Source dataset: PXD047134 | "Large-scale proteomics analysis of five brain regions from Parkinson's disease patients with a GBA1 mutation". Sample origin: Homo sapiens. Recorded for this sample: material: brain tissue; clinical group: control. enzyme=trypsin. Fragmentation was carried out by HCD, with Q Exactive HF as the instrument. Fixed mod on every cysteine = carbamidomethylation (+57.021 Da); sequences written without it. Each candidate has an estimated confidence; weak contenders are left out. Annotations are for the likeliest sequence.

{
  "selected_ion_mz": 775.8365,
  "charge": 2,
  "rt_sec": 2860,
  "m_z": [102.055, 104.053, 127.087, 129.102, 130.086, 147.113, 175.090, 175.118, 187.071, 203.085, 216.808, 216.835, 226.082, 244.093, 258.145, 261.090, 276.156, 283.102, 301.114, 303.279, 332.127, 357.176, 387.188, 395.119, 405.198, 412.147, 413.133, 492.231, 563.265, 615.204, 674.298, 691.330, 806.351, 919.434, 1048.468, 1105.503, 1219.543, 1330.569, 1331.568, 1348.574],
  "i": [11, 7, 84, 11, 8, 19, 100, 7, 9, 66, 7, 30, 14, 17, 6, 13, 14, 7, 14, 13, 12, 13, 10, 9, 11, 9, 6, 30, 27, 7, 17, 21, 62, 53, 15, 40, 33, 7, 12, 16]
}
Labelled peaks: 147.113 -> y1; 276.156 -> y2; 405.198 -> y3; 492.231 -> y4; 563.265 -> y5; 691.330 -> y6; 806.351 -> y7; 919.434 -> y8; 1048.468 -> y9; 1105.503 -> y10; 1219.543 -> y11; 1348.574 -> y12; 203.085 -> b2; 332.127 -> b3; 129.102 -> y1-H2O; 130.086 -> y1-NH3; 258.145 -> y2-H2O; 387.188 -> y3-H2O; 674.298 -> y6-NH3; 1330.569 -> y12-H2O; 1331.568 -> y12-NH3; 615.204 -> b6-NH3; 175.090 -> a2; 187.071 -> int GE; 226.082 -> int EN-H2O; 244.093 -> int EN; 261.090 -> int ME; 283.102 -> int ENG-H2O; 301.114 -> int ENG; 357.176 -> int IDQ; 102.055 -> E immonium; 104.053 -> M immonium
Potential peptides: {"AMENGEIDQASEEK": 0.99}
Modifications: none | Precursor mass error: +1.2 ppm | Cleavages seen: 12 of 13 | Source protein: Oxysterol-binding protein-related protein 1 (OSBPL1A, Q9BXW6) | Organism: Homo sapiens